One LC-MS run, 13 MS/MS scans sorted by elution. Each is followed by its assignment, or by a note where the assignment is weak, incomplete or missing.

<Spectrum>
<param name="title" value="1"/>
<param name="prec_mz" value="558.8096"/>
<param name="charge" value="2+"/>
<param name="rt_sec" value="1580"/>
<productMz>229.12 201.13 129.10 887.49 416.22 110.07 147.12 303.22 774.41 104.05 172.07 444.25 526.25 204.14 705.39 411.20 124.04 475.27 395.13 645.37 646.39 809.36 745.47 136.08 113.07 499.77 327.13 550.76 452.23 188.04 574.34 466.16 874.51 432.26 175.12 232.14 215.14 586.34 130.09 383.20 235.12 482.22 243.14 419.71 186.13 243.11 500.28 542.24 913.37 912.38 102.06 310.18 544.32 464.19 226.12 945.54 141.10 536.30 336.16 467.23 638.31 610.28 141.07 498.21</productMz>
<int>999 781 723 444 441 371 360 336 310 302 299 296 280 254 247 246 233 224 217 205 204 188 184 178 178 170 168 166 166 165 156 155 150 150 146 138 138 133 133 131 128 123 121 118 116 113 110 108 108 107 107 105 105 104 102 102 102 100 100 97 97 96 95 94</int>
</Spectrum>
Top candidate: no peptide assigned

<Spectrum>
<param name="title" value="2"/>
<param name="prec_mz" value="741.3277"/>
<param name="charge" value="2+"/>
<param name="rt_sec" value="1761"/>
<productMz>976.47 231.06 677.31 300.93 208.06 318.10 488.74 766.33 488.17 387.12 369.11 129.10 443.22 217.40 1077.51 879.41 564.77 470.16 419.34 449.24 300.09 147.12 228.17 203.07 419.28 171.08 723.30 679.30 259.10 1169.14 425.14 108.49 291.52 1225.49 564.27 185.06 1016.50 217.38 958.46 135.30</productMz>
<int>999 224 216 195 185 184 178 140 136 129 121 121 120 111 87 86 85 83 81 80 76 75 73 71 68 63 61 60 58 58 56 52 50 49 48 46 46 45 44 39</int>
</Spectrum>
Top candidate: no peptide assigned

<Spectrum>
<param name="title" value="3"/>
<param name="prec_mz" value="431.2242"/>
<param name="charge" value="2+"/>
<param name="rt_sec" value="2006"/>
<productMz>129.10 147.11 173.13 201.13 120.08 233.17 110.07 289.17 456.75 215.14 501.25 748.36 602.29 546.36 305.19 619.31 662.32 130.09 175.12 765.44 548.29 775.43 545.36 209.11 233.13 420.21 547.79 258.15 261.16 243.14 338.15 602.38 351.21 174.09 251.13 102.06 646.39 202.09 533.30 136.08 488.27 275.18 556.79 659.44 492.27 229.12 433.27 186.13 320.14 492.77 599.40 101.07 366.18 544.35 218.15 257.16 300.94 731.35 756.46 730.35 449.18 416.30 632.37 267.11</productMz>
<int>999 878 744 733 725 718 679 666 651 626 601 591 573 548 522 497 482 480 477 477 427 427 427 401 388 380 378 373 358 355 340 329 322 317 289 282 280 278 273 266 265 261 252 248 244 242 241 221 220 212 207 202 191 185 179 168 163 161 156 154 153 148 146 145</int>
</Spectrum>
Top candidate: LEMHGFK
Certainty: 0.90
Backbone bonds with an ion: 5 of 6
Ions assigned: 102.06: imm E, 110.07: imm H, 120.08: imm F, 129.10: y1-18, 130.09: y1-17, 147.11: y1, 215.14: a2, 243.14: b2, 351.21: y3, 488.27: y4, 619.31: y5, 730.35: y6-18, 748.36: y6

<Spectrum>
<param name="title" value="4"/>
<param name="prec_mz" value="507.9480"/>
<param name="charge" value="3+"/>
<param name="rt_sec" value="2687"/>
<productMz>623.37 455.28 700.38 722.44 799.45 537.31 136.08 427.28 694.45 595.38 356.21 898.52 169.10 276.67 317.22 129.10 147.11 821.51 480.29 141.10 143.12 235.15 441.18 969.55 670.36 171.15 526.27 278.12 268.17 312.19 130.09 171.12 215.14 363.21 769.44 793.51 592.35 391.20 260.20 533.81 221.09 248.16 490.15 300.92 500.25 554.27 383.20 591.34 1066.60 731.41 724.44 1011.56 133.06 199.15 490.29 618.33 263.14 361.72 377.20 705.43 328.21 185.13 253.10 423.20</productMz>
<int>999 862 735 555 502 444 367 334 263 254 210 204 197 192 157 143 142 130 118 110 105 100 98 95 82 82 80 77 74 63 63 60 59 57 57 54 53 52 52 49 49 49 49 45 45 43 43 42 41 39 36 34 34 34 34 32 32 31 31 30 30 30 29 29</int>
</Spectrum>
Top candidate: no reliable match

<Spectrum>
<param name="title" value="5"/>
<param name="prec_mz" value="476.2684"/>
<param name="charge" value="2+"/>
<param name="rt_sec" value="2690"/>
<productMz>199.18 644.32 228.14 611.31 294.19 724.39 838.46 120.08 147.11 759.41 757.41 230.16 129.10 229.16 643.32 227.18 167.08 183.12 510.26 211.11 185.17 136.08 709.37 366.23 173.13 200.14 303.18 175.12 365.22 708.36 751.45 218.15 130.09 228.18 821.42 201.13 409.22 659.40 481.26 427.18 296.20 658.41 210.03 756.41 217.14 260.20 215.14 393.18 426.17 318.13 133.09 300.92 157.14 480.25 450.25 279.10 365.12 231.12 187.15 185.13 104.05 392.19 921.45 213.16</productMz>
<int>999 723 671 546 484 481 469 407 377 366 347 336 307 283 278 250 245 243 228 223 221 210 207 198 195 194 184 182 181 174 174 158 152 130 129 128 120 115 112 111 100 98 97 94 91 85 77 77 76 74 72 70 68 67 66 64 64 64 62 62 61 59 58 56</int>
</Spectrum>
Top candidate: LNITTDFK
Certainty: 0.95
Backbone bonds with an ion: 6 of 7
Ions assigned: 120.08: imm F, 129.10: y1-18, 130.09: y1-17, 147.11: y1, 200.14: a2, 211.11: b2-17, 228.14: b2, 294.19: y2, 318.13: internal TTD, 392.19: y3-17, 409.22: y3, 510.26: y4, 611.31: y5, 724.39: y6, 821.42: y7-17

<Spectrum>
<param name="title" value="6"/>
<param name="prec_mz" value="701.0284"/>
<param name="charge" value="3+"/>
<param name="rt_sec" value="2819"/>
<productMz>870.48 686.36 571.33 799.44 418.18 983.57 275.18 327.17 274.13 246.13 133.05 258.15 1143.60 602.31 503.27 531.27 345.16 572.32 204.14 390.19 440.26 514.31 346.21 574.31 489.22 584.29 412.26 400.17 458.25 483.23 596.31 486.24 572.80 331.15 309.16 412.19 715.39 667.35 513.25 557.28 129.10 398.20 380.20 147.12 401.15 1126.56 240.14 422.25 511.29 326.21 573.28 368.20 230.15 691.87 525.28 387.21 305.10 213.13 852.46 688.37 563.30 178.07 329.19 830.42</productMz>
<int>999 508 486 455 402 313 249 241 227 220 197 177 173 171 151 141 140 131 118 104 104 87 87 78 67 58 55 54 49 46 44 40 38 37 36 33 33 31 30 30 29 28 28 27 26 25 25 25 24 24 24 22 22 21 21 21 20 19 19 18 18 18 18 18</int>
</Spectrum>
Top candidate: no reliable match

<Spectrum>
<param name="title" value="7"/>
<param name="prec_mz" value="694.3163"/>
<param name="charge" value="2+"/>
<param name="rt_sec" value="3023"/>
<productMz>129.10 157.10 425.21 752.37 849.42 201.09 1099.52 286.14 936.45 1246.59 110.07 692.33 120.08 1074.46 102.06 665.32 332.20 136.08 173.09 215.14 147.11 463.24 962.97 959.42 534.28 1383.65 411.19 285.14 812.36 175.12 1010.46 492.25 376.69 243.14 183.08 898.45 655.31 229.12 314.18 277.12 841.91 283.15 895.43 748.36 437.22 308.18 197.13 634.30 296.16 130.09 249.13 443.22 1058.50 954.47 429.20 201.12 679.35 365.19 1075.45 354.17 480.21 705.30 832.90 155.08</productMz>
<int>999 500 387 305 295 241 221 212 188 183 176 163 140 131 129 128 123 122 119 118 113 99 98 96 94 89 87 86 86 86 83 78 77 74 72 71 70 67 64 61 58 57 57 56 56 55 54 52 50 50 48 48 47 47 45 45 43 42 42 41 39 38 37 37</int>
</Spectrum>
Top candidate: EALDFM(ox)MAMGQK
Certainty: 0.98
Backbone bonds with an ion: 9 of 11
Ions assigned: 102.06: a1, 120.08: imm F, 129.10: y1-18, 130.09: y1-17, 147.11: y1, 173.09: a2, 183.08: b2-18, 201.09: b2, 296.16: b3-18, 314.18: b3, 332.20: y3, 411.19: b4-18, 429.20: b4, 463.24: y4, 480.21: y8^2, 534.28: y5, 665.32: y6, 705.30: b6-18, 748.36: y7-64, 812.36: y7, 895.43: y8-64, 959.42: y8, 1010.46: y9-64, 1074.46: y9

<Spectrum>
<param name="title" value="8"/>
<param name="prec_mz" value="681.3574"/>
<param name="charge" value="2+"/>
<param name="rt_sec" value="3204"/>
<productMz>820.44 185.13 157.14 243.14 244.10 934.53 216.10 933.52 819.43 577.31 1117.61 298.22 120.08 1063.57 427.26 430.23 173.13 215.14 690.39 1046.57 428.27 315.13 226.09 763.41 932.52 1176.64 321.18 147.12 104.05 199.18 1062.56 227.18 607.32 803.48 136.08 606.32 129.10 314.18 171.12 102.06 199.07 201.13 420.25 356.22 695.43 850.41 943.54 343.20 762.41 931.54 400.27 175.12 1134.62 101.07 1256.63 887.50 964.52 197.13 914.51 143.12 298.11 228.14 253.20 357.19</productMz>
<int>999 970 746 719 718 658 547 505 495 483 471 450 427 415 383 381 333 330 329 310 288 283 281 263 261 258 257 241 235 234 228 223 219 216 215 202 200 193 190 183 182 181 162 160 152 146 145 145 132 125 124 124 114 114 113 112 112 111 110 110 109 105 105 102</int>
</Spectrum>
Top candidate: unassigned

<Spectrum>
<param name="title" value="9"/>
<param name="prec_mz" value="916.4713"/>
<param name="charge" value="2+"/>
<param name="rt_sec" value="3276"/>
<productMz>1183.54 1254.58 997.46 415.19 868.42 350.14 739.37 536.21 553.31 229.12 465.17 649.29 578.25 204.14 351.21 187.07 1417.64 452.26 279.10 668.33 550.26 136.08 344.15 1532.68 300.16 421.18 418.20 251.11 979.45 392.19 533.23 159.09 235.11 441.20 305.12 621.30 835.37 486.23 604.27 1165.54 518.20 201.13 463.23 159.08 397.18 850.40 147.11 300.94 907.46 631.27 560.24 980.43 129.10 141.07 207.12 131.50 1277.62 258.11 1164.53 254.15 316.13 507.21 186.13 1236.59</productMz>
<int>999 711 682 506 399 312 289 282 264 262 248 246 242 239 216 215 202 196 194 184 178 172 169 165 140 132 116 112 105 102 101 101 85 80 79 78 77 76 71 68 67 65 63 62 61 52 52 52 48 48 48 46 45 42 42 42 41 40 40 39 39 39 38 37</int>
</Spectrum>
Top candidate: QIEAILEEQVDAMNTK
Certainty: 0.35
Ions assigned: 147.11: y1, 907.46: precursor-18^2, 1164.53: y10, 1277.62: y11

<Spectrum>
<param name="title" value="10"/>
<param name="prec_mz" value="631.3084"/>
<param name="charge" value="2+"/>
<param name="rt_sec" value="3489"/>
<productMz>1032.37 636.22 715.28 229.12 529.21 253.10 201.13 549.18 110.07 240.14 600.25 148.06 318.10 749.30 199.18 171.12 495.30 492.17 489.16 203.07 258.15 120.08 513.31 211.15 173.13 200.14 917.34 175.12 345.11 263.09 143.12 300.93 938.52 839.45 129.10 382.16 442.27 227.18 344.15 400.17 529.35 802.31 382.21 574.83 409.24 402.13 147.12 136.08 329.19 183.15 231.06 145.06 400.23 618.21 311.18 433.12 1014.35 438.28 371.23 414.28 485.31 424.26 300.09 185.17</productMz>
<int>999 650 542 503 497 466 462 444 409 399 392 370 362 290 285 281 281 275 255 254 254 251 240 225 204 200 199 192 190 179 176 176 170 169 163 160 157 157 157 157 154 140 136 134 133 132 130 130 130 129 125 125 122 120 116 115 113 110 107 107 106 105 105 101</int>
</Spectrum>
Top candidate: unidentified

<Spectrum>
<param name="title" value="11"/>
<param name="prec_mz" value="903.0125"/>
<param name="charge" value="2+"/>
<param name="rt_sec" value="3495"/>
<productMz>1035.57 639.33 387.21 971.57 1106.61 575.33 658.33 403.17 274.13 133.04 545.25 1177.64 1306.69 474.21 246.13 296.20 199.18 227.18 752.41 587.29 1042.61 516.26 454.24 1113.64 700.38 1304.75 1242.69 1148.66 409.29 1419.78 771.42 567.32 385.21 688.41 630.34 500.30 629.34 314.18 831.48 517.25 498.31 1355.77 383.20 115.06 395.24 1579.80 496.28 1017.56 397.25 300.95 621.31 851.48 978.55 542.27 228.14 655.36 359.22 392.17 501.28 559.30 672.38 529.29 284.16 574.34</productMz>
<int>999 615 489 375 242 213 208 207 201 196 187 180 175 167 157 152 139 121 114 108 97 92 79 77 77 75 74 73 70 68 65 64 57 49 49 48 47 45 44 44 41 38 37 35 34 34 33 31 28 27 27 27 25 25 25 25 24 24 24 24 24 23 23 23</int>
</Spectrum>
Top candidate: SSLNVGVLGFGTVGSGVVR
Certainty: 0.80
Ions assigned: 501.28: b5, 574.34: y6, 831.48: y9, 978.55: y10, 1017.56: y11-18, 1035.57: y11, 1148.66: y12, 1304.75: y14
Further peaks fit a co-eluting peptide: IIC(cam)IEAAPSVLPM(ox)FTK, 2+, precursor 903.50. Ions: 227.18: b2, 387.21: b3, 395.24: y3, 500.30: b4, 542.27: y4, 629.34: b5, 639.33: y5, 700.38: b6, 752.41: y6, 771.42: b7, 851.48: y7, 1106.61: y10, 1177.64: y11, 1306.69: y12, 1419.78: y13, 1579.80: y14

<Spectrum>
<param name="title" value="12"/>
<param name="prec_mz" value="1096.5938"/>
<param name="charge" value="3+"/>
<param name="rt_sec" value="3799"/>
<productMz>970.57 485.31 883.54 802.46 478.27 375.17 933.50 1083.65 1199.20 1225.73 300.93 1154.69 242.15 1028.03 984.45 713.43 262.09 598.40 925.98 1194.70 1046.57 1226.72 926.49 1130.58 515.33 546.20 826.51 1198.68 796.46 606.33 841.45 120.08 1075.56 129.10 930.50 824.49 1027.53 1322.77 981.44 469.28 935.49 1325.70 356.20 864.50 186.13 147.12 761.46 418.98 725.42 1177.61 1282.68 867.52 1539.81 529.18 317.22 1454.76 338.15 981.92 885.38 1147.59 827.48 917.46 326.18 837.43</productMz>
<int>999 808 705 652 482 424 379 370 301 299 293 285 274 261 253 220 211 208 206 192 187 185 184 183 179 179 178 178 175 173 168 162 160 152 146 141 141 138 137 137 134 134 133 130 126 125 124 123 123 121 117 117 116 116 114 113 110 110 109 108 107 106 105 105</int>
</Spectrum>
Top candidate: no reliable match

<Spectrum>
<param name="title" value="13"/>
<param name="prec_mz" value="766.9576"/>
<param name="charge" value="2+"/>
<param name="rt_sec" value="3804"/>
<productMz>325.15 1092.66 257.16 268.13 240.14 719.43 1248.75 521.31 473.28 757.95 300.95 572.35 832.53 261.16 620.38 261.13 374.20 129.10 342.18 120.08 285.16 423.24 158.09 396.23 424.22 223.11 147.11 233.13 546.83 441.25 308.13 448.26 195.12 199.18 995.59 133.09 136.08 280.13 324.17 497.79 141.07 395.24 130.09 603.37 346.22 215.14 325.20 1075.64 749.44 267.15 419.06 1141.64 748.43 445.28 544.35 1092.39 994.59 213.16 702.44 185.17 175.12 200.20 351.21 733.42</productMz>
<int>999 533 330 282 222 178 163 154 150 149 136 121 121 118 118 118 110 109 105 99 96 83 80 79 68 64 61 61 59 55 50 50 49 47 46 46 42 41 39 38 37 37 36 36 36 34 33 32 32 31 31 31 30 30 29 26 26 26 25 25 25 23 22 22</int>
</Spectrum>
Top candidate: not identified

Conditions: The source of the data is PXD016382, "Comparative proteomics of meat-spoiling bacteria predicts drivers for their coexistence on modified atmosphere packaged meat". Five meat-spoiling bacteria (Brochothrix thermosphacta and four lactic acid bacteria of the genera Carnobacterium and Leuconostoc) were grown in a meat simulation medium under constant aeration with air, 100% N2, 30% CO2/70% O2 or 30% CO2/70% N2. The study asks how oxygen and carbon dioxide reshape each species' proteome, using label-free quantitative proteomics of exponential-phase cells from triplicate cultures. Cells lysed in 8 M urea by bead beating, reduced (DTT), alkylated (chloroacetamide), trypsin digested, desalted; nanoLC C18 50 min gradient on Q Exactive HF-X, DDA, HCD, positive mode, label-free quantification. Experimental condition: material: bacterial cells; medium: meat simulation medium; time: exponential growth phase. The enzyme used for digestion was trypsin. The mass spectrometer used was Q Exactive HF-X, with HCD as the fragmentation method.